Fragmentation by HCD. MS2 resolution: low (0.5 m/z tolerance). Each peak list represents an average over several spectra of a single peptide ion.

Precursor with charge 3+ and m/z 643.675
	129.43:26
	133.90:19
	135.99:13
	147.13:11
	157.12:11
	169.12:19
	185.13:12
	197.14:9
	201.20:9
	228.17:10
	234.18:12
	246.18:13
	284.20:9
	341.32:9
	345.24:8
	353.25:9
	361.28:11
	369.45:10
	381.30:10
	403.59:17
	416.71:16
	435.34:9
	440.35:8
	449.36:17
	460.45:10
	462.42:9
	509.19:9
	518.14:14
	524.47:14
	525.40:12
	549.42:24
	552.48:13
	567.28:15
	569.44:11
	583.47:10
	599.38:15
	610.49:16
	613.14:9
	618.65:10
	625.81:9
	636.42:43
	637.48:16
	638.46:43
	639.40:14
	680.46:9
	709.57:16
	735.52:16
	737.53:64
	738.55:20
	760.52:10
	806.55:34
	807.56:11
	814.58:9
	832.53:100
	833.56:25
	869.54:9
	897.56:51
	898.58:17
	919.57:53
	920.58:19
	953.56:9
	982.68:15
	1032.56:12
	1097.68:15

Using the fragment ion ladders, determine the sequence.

With m/z 643.675 and charge 3+, the precursor has a neutral mass of 1928.003 Da.

Beginning at water plus a proton (19.018), read the y ions from the C-terminus:
y1 147.13: +128.11 = K/Q
y2 234.18: +87.05 = S
y4 462.42: +228.24 = a gap consistent with D + L/I, or E + V, or M + P, or N + N
y5 549.42: +87.00 = S
y6 636.42: +87.00 = S
y7 735.52: +99.10 = V
y8 832.53: +97.01 = P
y9 919.57: +87.04 = S
y10 1032.56: +112.99 = L/I
The last y ion falls 896.45 short of MH+, which corresponds to unidentified residues

b ions in order from the N-terminus, measured from a proton (1.007):
b2 185.13: +184.12 = a gap consistent with A + L/I, or P + S
b3 341.32: +156.19 = R
b ion 638.46: +297.14 = unidentified residues
b ion 737.53: +99.07 = V
b ion 897.56: +160.03 = a gap consistent with C + G
b ion 1097.68: +200.12 = a gap consistent with A + E, or C + P, or L/I + S, or T + V

So far the sequence reads <gap 184.12>R<gap 297.14>V<gap 160.03>LSPVSS<gap 228.24>S(K/Q), with masses in place of the unread parts. Any L could be I.

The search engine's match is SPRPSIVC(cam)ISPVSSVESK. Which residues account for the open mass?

Gap 184.12 -> SP (184.085)
Gap 297.14 -> PSI (297.169)
Gap 160.03 -> C(cam) (160.031)
Gap 228.24 -> VE (228.111)
Its calculated mass is 1928.004 Da, and the precursor gives 1928.003.

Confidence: very strong, 99%
Fragment matches: 147.13 y1, 157.12 a2, 185.13 b2, 234.18 y2, 341.32 b3, 345.24 y3-H2O, 369.45 b7 2+, 449.36 b8 2+, 460.45 y9 2+, 462.42 y4, 549.42 y5, 610.49 a6, 636.42 y6, 637.48 y6 iso1, 638.46 b6, 639.40 b6 iso1, 709.57 a7, 735.52 y7, 737.53 b7, 738.55 b7 iso1, 832.53 y8, 833.56 y8 iso1, 869.54 a8, 897.56 b8, 898.58 b8 iso1, 919.57 y9, 920.58 y9 iso1, 1032.56 y10, 1097.68 b10